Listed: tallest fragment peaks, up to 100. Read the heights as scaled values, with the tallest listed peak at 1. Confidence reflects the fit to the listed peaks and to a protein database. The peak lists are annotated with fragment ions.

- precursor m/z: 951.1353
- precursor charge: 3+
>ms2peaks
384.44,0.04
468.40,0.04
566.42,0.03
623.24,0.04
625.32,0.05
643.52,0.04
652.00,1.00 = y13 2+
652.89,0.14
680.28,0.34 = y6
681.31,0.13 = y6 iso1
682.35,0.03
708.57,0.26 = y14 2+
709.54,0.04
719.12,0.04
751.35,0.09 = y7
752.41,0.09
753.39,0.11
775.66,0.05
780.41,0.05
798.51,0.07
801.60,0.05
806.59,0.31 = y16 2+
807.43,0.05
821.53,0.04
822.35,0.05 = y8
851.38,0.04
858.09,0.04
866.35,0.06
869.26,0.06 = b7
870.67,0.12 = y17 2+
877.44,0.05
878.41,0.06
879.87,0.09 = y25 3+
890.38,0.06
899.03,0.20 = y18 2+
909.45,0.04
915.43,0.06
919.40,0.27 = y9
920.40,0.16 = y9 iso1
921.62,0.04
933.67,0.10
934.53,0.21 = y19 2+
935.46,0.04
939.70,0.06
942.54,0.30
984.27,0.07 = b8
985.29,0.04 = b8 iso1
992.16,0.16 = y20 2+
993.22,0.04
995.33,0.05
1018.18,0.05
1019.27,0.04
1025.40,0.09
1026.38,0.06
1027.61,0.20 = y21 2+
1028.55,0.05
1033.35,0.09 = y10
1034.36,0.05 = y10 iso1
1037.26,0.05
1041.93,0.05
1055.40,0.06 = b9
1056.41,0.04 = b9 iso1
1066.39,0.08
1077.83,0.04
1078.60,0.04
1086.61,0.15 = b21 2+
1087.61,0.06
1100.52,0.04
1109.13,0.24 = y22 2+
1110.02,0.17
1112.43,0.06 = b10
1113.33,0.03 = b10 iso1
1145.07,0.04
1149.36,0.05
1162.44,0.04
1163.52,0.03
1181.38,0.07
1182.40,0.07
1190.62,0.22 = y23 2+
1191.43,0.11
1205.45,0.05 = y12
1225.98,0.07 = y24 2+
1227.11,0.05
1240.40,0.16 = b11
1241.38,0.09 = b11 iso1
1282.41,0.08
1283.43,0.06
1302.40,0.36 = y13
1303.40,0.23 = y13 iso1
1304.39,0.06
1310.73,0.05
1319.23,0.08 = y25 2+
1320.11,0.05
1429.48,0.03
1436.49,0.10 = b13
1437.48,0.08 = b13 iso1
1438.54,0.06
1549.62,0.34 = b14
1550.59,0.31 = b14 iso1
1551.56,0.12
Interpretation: ITWAYYADAGKPVLPGDNPAAPDAYSK 99%
Calculated mass: 2850.3865 Da
Precursor error: -0.8 ppm
Share of listed intensity explained: 63%
From protein: lysozyme (BEMITA_LOCUS12328, A0A9P0G4V4)
Protein's organism: Bemisia tabaci
Observed mass: 2850.384 Da
Order taken from the database: I1-T2, P12-V13, G16-D17, P22-K27

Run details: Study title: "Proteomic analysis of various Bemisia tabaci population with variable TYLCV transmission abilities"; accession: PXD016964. Sample source (organism): Bemisia tabaci. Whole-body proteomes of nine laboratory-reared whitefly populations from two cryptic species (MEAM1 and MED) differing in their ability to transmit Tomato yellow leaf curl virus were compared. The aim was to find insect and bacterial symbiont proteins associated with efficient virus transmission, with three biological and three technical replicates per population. Adults ground in liquid nitrogen, TCA-acetone precipitation, urea solubilisation, DTT reduction, MMTS blocking, trypsin digestion, SPE desalting; nanoLC C18 on LTQ Orbitrap Velos, top-10 DDA, triplicate injections with blanks. Experimental condition: material: whole adult insects; medium: cotton seedlings. Digestion protease: trypsin. Acquisition was done on LTQ Orbitrap Velos. Fragment m/z values are accurate only to about 0.5.